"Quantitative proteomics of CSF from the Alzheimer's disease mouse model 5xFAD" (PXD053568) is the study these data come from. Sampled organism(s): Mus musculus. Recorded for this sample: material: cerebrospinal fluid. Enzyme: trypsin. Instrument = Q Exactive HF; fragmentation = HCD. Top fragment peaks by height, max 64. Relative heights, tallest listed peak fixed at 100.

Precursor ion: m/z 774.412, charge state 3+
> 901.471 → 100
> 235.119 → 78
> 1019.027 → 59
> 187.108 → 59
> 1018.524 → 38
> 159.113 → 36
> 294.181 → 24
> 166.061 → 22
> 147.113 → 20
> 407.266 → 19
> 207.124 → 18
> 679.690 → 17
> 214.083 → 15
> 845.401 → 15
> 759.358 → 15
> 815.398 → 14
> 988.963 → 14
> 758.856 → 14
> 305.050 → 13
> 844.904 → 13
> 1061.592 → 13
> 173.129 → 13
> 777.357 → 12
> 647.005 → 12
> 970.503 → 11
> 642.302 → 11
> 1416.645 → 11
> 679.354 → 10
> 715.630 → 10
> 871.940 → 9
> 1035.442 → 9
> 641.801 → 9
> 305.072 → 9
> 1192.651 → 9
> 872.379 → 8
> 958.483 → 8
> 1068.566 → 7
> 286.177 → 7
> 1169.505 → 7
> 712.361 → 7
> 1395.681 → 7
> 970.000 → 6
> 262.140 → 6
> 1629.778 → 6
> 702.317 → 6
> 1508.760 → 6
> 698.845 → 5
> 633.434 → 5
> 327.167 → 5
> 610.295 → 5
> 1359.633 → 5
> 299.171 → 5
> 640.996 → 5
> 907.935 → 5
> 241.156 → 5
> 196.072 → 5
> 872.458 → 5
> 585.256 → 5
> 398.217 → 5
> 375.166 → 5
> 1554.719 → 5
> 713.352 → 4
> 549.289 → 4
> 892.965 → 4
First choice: SVVPHPGSRPDSLEDDLILFK (prob. 90%)
PTMs: none; Bond coverage: 9 of 20; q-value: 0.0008; Protein match: Complement factor D (Cfd, P03953); Peptide ends: one end was not made by the enzyme
Peak annotations: [(901.471, "y16++"), (1019.027, "y18++ iso1"), (187.108, "b2"), (1018.524, "y18++"), (159.113, "a2"), (294.181, "y2"), (147.113, "y1"), (407.266, "y3"), (679.690, "y18+++ iso1"), (845.401, "b16++ iso1"), (844.904, "b16++"), (970.503, "y17++ iso1"), (679.354, "y18+++"), (1192.651, "y10"), (286.177, "b3"), (970.000, "y17++"), (633.434, "y5"), (610.295, "int. PGSRPD"), (398.217, "int. PGSR"), (892.965, "y16-NH3++")]